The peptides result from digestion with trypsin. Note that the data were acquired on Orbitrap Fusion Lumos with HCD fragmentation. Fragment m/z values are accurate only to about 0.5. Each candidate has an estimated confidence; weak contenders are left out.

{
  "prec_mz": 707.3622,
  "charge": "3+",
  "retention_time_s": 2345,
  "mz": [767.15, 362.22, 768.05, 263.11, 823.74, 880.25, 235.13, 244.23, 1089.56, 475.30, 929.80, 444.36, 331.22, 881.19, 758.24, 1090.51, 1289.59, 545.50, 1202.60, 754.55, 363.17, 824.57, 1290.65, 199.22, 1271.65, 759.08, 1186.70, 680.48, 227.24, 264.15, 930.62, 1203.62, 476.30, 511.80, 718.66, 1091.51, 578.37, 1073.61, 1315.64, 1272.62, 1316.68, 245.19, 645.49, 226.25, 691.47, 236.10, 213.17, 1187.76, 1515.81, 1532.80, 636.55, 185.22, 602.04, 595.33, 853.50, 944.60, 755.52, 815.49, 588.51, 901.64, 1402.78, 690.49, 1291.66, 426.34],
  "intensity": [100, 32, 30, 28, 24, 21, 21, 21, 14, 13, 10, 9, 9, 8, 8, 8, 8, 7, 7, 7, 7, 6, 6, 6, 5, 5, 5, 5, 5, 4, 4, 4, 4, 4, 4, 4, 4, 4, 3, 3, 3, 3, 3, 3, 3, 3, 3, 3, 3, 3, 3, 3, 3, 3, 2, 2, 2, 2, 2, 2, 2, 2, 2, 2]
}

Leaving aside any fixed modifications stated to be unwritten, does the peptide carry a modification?
Nope.

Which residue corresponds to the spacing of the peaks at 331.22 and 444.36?
A residue mass of 113.08, that of leucine or isoleucine (L/I), matches the observed gap of 113.14.

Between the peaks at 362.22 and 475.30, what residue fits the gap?
The step is 113.08; leucine or isoleucine (L/I) has residue mass 113.08 and matches it.

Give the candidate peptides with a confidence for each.
DFVLIPPDRVDYMDISPK
Assignment confidence: 99%

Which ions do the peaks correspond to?
y2 +PK = 244.23; y3 +S = 331.22; y4 +I = 444.36; y6 +MD = 690.49; y7 +Y = 853.50; y13 = 1532.80; y13^2 = 767.15; y14^2 +I = 823.74; y15^2 +L = 880.25; y16^2 +V = 929.80; b2 +DF = 263.11; b3 +V = 362.22; b4 +L = 475.30; b5 +I = 588.51; y2-H2O = 226.25; y2-NH3 = 227.24; y4-H2O = 426.34; a2 = 235.13; y13-H2O^2 or y13-NH3^2 = 758.24; b3 iso1 = 363.17; b4 iso1 = 476.30

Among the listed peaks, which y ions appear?
y2, y3, y4, y6, y7, y13, y14, y15 and y16.

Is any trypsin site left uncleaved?
The chain stayed uncut after R9, which makes 1.

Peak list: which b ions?
b2, b3, b4 and b5.